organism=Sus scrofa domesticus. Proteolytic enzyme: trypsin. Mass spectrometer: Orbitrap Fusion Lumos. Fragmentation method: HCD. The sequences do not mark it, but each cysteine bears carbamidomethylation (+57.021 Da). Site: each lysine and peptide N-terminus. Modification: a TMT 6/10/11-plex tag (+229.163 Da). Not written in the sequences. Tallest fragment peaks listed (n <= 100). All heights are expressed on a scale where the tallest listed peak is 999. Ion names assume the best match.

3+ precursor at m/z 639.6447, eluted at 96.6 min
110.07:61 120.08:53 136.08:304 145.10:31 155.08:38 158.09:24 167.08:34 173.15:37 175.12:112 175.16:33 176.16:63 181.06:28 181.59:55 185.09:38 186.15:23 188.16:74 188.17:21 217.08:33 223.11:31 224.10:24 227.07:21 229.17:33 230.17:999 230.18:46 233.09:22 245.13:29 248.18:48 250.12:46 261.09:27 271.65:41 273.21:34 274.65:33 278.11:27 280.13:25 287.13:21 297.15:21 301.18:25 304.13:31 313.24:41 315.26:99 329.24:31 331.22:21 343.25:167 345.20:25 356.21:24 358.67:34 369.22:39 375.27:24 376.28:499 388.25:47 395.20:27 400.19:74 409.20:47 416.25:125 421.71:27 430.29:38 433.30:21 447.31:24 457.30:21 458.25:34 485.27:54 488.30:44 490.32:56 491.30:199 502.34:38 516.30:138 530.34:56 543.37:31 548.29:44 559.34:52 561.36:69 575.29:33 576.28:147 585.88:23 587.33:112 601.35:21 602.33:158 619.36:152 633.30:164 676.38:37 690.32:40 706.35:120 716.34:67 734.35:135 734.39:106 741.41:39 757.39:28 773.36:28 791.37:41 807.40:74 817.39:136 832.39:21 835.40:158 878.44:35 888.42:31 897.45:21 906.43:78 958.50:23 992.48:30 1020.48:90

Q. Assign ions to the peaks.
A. 376.28 -> y1 +K; 491.30 -> y2 +D; 619.36 -> y3 +Q; 734.39 -> y4 +D; 897.45 -> y5 +Y; 416.25 -> b1 +W; 576.28 -> b2 +C; 633.30 -> b3 +G; 734.35 -> b4 +T; 835.40 -> b5 +T; 906.43 -> b6 +A; 1020.48 -> b7 +N; 601.35 -> y3-H2O; 602.33 -> y3-NH3; 301.18 -> y3-H2O(2+); 716.34 -> b4-H2O; 817.39 -> b5-H2O; 888.42 -> b6-H2O; 388.25 -> a1; 548.29 -> a2; 706.35 -> a4; 807.40 -> a5; 878.44 -> a6; 992.48 -> a7; 287.13 -> internal TAN; 136.08 -> imm(Y); 230.17 -> whole tag

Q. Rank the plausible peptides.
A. WCGTTANYDQDK
Match probability: 0.99

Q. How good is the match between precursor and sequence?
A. Theoretical m/z 639.6453; mass error -0.9 ppm.

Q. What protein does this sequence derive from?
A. Matrix metalloproteinase-9 (MMP9, A0A8D1V1A7), residues 343 to 354 (shared; other genes: 4).